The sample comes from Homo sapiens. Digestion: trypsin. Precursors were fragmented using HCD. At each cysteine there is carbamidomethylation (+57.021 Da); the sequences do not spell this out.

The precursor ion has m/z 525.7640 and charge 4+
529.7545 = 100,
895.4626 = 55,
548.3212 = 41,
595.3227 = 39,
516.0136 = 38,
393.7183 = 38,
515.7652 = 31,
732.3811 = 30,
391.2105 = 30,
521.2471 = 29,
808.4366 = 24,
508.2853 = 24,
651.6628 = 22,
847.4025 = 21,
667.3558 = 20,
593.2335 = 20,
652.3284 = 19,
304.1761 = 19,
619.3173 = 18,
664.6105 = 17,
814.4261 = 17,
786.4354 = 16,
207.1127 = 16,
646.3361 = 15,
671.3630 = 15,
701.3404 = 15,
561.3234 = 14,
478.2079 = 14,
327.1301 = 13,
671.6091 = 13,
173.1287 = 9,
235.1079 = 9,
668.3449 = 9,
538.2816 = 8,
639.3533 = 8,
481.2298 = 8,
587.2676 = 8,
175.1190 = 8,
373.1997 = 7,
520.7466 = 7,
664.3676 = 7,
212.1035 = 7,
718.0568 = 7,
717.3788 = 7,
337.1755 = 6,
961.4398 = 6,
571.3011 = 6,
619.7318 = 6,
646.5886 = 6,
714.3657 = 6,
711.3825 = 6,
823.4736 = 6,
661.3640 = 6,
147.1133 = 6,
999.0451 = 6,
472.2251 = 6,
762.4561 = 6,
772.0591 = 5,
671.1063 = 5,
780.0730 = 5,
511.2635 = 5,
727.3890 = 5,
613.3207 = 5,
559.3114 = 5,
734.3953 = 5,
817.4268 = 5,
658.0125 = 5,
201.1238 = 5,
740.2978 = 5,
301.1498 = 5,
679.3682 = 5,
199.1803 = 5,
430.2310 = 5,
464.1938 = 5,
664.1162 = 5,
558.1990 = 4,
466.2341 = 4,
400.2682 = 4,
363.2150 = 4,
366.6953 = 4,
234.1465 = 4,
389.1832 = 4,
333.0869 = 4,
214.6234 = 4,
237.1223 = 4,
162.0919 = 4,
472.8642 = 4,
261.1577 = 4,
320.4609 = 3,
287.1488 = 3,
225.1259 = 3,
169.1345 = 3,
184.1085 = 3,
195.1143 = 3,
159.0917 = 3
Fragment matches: [(175.12, "y1"), (508.29, "y4"), (595.32, "y5"), (732.38, "y6"), (366.70, "y6^2"), (847.40, "y7"), (961.44, "y8"), (481.23, "y8^2"), (529.75, "y9^2"), (587.27, "y10^2"), (651.66, "y16^3"), (235.11, "b2"), (538.28, "b4"), (701.34, "b5"), (814.43, "b6"), (714.37, "y6-H2O"), (472.23, "y8-H2O^2"), (520.75, "y9-H2O^2"), (521.25, "b4-NH3"), (207.11, "a2"), (786.44, "a6"), (327.13, "int. DPN"), (373.20, "int. SFR-H2O"), (391.21, "int. SFR")]
Candidate: FSFRYILDPNDHSAVYR, 99%
PTMs: none | Chemical formula: C97H138N26O27 | Bond coverage: 13 of 16 | Taxon: Homo sapiens | Order not fixed by the main ion series: F3-R4, A14-Y16